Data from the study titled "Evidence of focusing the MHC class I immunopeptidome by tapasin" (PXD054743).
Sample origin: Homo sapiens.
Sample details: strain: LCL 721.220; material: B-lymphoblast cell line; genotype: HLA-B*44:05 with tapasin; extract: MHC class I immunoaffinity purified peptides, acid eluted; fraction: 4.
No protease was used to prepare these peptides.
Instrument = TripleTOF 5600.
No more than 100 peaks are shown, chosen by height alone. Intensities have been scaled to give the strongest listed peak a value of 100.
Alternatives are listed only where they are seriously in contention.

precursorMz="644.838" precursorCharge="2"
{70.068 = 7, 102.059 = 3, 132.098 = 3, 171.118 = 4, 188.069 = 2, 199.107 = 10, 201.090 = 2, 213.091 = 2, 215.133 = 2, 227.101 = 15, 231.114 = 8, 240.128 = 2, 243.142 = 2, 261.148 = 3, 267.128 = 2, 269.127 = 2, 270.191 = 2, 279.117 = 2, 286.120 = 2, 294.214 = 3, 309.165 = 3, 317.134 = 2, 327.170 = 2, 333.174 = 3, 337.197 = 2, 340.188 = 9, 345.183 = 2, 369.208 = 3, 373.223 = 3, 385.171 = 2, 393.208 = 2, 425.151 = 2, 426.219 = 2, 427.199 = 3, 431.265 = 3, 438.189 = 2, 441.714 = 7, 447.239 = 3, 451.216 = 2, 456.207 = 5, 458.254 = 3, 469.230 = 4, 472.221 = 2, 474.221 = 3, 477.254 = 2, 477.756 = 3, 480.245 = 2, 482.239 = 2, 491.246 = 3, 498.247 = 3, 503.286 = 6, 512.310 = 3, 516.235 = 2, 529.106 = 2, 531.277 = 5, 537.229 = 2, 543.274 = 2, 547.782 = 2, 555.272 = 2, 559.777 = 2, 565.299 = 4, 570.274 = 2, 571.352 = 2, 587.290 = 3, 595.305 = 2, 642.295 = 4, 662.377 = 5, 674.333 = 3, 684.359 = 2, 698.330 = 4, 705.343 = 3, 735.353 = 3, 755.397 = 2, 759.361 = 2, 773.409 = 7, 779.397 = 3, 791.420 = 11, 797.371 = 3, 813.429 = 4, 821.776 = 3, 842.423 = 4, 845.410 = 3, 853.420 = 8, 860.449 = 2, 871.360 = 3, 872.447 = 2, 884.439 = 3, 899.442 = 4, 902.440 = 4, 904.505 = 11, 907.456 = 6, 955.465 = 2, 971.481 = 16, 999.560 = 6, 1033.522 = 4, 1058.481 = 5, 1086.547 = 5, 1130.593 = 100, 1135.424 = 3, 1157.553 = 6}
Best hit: SAPELESKESVL
Certainty: firm
Other possibilities: none
Elemental formula: C55H93N13O22 | Monoisotopic mass: 1287.6558 Da | Explained intensity: 50%
Peaks accounted for:
70.068	immonium P
199.107	int(PE-CO)
227.101	int(PE)
340.188	int(PEL)
385.171	b4
447.239	y4
469.230	int(PELE)
474.221	int(ESKE)
480.245	b5-H2O
498.247	b5
570.274	b11-H2O++
662.377	y6
684.359	int(PELESK)
773.409	y7-H2O
791.420	y7
842.423	b8
904.505	y8
971.481	b9
1033.522	y9
1058.481	b10
1130.593	y10
1157.553	b11